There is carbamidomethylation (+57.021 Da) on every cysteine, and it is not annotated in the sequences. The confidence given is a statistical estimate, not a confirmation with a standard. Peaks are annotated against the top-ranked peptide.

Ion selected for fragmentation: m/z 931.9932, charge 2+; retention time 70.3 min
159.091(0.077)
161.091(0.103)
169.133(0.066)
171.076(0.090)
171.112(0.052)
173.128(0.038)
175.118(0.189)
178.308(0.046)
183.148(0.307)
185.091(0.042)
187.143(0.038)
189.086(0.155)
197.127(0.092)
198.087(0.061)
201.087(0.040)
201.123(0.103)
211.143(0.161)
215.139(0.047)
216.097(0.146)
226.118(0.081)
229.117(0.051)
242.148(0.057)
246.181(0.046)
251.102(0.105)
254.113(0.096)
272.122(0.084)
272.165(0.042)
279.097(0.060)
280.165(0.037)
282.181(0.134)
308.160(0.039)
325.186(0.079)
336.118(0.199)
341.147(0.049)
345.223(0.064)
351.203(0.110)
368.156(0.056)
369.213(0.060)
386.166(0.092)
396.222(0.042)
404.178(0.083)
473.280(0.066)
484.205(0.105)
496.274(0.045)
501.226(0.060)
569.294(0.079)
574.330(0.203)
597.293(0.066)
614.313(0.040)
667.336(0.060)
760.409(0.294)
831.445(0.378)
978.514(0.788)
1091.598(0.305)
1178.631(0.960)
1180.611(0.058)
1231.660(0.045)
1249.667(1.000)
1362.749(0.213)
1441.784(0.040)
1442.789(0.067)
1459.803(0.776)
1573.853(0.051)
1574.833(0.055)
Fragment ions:
y1+ 175.118
y3+ 345.223
y4+ 473.280
y5+ 574.330
y6+ 760.409
y7+ 831.445
y8+ 978.514
y9+ 1091.598
y10+ 1178.631
y11+ 1249.667
y12+ 1362.749
y13+ 1459.803
y14+ 1573.853
b2+ 189.086
b4+ 404.178
b5+ 501.226
b6+ 614.313
y11-H2O+ 1231.660
y13-H2O+ 1441.784
y13-NH3+ 1442.789
b2-H2O+ 171.076
b3-H2O+ 272.122
b4-H2O+ 386.166
b5-NH3+ 484.205
b7-H2O+ 667.336
a2+ 161.091
int GL 171.112
int SI-CO 173.128
int PI-CO 183.148
int TN-H2O 198.087
int SI 201.123
int PI 211.143
int TN 216.097
int PIA 282.181
int NPI 325.186
int PIAS 369.213
int NPIA 396.222
immonium W 159.091
ID: TSTNPIASIFAWTQGLR (near certain, 99%)
Calculated monoisotopic mass: 1861.9686 Da
Error: +1.7 ppm
Matched intensity: 82%
Bonds covered: 14 of 16
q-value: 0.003
Measured neutral mass: 1861.972 Da
Order not shown by the fragments: T1-S2, G15-L16

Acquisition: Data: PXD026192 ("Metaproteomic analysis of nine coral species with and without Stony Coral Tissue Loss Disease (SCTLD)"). The sample: organism: Meandrina meandrites; material: coral nubbin (tissue with skeleton). Protease for the digest: trypsin. Instrument = Orbitrap Fusion Lumos.